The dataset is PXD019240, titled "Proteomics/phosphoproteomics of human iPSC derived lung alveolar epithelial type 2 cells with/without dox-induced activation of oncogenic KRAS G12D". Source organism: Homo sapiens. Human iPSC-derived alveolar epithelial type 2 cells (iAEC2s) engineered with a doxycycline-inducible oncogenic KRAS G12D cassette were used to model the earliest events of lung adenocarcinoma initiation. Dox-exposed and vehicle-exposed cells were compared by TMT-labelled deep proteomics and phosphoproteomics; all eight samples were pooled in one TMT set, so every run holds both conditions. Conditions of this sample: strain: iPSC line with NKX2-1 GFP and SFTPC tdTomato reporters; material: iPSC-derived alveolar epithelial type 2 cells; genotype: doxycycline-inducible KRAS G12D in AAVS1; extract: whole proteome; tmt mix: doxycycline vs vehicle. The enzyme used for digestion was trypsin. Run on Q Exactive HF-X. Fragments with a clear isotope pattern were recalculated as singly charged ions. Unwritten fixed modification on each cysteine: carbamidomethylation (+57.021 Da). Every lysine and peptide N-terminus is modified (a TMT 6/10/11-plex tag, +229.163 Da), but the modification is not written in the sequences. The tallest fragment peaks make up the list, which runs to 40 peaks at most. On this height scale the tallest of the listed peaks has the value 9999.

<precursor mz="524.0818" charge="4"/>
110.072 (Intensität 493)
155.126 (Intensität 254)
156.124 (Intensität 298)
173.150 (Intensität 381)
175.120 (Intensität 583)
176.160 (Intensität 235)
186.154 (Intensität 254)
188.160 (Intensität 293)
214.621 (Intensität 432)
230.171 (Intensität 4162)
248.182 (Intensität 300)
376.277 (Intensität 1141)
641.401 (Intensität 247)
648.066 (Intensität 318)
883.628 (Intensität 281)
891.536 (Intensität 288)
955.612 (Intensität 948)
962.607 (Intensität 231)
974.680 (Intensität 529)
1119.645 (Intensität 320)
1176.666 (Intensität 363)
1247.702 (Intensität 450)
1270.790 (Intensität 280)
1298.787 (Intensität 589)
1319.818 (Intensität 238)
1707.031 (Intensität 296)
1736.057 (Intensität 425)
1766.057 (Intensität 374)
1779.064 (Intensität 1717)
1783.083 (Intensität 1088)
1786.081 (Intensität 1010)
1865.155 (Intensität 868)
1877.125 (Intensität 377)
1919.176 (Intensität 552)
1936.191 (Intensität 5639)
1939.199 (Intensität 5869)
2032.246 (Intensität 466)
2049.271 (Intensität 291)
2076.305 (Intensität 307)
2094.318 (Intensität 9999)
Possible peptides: {"SKTSQEGALKK": "probable"}
Modifications: only the fixed ones; Monoisotopic mass: 2092.3027 Da; Share of listed intensity explained: 16%; Backbone bonds with an ion: 4 of 10; Protein match: Myb/SANT-like DNA-binding domain-containing protein 3 (MSANTD3, Q96H12); Residues: 185-195; Observed mass: 2092.298 Da
Assigned peaks: intact tag 230.17; y1 376.28; y5 974.68; b8 1247.70; b7 1176.67; b6 1119.65